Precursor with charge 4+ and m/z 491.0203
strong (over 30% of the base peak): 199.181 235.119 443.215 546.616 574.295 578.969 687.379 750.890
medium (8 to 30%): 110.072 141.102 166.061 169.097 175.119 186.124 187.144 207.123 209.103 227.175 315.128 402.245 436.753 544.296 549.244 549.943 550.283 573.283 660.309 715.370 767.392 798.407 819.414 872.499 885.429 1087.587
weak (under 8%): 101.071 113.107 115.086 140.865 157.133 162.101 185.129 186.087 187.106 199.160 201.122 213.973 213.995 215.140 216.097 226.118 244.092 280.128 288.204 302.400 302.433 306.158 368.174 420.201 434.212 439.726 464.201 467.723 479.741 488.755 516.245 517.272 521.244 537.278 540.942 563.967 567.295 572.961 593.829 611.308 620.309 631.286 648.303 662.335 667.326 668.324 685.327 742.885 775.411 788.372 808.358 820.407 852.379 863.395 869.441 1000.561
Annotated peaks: 175.119 -> y1; 288.204 -> y2; 402.245 -> y3; 517.272 -> y4; 574.295 -> y5; 687.379 -> y6; 872.499 -> y7; 436.753 -> y7++; 1000.561 -> y8; 1087.587 -> y9; 544.296 -> y9++; 593.829 -> y10++; 715.370 -> y12++; 750.890 -> y13++; 819.414 -> y14++; 546.616 -> y14+++; 578.969 -> y15+++; 227.175 -> b2; 775.411 -> b7; 199.181 -> a2; 169.097 -> internal VS-H2O; 186.087 -> internal AN; 187.106 -> internal VS; 207.123 -> internal PH-CO; 209.103 -> internal HA; 216.097 -> internal SQ; 235.119 -> internal PH; 244.092 -> internal NE; 306.158 -> internal PHA; 315.128 -> internal ANE; 420.201 -> internal PHAN; 549.244 -> internal PHANE; 101.071 -> immonium Q; 110.072 -> immonium H
Interpretation: LLPHANEVSQK(cam)IGDNLR
Conf.: 0.90
Chemical formula: C84H141N27O27
Bonds covered: 14 of 16
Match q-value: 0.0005
Species: Homo sapiens
Precursor neutral mass: 1960.052 Da

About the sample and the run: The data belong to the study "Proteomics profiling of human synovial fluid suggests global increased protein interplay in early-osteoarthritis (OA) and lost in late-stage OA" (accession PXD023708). Organism of origin: Homo sapiens. Experimental condition: material: synovial fluid; clinical group: knee osteoarthritis. Proteins were cut into peptides with trypsin. Acquisition: HCD on Q Exactive HF-X.